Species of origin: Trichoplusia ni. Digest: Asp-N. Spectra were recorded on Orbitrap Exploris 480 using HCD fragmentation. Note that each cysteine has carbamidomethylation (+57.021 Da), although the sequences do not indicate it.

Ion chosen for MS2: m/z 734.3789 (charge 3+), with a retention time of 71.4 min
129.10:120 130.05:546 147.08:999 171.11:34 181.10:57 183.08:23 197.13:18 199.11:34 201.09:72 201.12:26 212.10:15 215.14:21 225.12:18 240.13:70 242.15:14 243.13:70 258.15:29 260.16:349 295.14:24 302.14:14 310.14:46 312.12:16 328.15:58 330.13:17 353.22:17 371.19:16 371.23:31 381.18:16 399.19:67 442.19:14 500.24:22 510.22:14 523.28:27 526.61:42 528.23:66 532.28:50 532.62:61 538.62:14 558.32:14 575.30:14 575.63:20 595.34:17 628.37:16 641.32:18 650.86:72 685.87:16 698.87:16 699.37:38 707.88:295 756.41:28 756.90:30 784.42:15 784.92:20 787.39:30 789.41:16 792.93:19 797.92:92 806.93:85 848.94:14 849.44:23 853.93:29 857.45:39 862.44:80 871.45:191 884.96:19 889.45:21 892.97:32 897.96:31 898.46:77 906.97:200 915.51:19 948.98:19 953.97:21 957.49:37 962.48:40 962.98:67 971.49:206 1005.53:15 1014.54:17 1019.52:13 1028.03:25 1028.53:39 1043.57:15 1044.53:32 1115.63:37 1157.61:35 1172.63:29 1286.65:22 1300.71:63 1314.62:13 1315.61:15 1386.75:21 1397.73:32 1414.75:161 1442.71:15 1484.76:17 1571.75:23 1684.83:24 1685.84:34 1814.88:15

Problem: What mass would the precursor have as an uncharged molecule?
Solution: Subtract 1.00728 from the m/z and multiply the result by 3: 2200.115 Da.

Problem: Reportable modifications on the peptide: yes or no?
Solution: No, none to report.

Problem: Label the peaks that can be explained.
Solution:
y1 147.08
y1-17 130.05
y2 260.16
b13^2 707.88
b18^2 971.49
b17^2 906.97
b16^2 871.45
b13 1414.75
b15-18^2 797.92
b15^2 806.93
b16-18^2 862.44
b17-17^2 898.46
int. EA 201.09
b12^2 650.86
b2-18 240.13
y2-17 243.13
int. PTEA 399.19
b18-17^2 962.98
int. PTEAE 528.23
b12 1300.71
int. PTE 328.15
int. PT-18 181.10
int. PTE-18 310.14
b18-18^2 962.48
b19^2 iso1 1028.53
b13-17^2 699.37
b10 1115.63
int. PT 199.11
int. LG 171.11
b13-17 1397.73
b17-18^2 897.96
b3 371.23
b14^2 iso1 756.90
y7 787.39
b2 258.15
b14^2 756.41
int. TV 201.12
b19^2 1028.03
int. EA-18 183.08
a13 1386.75
b8 915.51
int. PTEAEL 641.32
b3-18 353.22
int. EAE 330.13
b6 628.37
int. EAE-18 312.12
b13-18^2 698.87
y3-18 371.19
int. NP 212.10
b10^2 558.32
int. NPTE 442.19
y2-18 242.15
int. TEA 302.14
b19-17^2 1019.52

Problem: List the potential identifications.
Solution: KELGTVMRSLGQNPTEAELQ
Match probability: 0.99

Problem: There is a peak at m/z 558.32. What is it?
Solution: Peak at m/z 558.32, assigned b10^2: the first 10 residues (KELGTVMRSL), charge 2+.

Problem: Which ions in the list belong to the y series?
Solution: y1, y2 and y7.